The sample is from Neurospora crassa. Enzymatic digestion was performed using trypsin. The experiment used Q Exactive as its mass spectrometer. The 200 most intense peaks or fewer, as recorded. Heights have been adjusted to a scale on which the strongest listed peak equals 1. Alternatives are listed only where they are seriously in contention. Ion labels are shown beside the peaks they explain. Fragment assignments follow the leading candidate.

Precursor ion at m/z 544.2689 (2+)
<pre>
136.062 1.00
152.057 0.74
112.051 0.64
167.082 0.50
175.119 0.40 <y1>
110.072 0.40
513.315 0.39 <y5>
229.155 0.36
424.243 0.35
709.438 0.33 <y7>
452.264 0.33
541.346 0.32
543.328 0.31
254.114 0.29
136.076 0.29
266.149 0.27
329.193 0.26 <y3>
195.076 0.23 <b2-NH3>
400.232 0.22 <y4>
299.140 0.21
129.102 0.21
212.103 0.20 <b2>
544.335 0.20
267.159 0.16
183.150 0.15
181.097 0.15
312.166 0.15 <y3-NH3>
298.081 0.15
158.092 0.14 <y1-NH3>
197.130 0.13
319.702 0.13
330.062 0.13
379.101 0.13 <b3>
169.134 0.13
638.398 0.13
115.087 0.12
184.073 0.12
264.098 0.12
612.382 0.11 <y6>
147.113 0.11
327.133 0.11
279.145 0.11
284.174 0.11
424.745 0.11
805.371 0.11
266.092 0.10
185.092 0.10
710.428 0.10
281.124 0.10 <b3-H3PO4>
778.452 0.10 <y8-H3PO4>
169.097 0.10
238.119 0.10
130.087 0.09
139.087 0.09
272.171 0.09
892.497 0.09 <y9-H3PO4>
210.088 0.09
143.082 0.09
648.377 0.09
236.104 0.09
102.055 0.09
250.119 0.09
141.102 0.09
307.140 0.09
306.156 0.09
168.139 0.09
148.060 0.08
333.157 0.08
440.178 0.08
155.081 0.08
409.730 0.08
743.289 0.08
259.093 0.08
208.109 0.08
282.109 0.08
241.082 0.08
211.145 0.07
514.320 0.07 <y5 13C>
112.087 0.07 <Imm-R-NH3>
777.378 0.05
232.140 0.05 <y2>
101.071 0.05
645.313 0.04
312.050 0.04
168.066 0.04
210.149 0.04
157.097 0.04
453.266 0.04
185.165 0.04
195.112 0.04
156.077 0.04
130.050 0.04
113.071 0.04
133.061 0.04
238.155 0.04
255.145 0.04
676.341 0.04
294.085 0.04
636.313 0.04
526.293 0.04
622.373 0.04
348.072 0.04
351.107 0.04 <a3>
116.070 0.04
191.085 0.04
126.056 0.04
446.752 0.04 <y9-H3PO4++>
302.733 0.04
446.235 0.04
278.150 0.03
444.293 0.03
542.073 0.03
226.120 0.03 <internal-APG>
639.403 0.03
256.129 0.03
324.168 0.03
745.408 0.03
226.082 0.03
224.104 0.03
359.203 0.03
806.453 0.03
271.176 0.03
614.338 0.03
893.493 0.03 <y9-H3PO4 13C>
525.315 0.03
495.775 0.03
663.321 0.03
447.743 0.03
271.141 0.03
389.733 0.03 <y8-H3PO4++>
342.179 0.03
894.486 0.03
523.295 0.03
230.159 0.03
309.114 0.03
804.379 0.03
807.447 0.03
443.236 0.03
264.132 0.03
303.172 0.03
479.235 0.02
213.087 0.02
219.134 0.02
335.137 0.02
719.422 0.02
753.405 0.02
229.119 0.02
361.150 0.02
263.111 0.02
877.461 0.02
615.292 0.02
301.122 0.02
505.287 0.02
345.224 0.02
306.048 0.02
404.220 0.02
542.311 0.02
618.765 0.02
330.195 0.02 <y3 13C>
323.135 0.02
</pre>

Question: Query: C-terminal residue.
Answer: Arginine (R).

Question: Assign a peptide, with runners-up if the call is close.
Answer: PNS[Phospho]PVLAPGR
Confidence: confident, 99%